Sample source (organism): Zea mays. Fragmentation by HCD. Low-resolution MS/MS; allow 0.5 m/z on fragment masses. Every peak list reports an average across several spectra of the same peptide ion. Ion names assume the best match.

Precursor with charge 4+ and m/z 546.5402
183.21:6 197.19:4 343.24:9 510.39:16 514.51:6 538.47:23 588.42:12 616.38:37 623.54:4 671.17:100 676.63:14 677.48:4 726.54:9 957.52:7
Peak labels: a2+ at 197.19 | y4-NH3+ at 510.39 | a5+ at 588.42 | b5+ at 616.38 | y5-NH3+ at 623.54 | y11++ at 671.17 | b6-H2O+ at 726.54 | b8+ at 957.52
Likeliest peptide: SHDLYQVNMILDNLPVRR
Estimated confidence: 60%
Other contenders: none in contention